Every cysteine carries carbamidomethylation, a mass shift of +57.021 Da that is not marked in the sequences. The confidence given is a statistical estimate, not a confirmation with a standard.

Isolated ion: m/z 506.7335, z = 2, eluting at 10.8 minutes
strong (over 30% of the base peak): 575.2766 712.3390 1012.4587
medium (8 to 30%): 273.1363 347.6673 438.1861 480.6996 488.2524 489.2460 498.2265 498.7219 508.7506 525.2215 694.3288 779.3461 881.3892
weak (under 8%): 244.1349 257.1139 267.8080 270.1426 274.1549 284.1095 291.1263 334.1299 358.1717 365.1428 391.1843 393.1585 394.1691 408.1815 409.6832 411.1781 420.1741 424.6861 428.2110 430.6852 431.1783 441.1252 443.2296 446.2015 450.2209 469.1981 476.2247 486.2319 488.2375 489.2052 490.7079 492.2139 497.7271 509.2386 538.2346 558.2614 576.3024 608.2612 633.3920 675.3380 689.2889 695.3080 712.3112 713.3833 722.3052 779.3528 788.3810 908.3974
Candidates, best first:
  NWHSPSER | 90%
Molecular formula: C43H61N15O14
Calculated mass: 1011.4522 Da
Precursor mass error: +0.2 ppm
Explained intensity: 64%
Bonds covered: 3 of 7
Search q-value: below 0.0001
From protein: Xaa-pro dipeptidyl-peptidase (CCNA_02237, A0A0H3CBJ5)
Residues: 532-539
Measured neutral mass: 1011.452 Da
Order not fixed by the main ion series: N1-W2, P5-R8
Marked peaks: 575.2766 y(5)+, 712.3390 y(6)+, 1012.4587 p+, 488.2524 y(4)+, 694.3288 y(6)-H2O+, 347.6673 y(6)-H2O++, 881.3892 y(7)-NH3+, 438.1861 b(3)+, 273.1363 a(2)+, 498.2265 p-NH3++, 525.2215 b(4)+, 558.2614 y(5)-NH3+, 420.1741 b(3)-H2O+, 497.7271 p-H2O++, 411.1781 internal WHS, 695.3080 y(6)-NH3+

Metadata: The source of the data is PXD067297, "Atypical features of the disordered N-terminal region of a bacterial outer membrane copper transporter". Sample organism: Caulobacter vibrioides NA1000. Sample details: strain: NA1000; medium: PYE. Enzymatic digestion was performed using trypsin. Mass spectrometer: timsTOF Pro.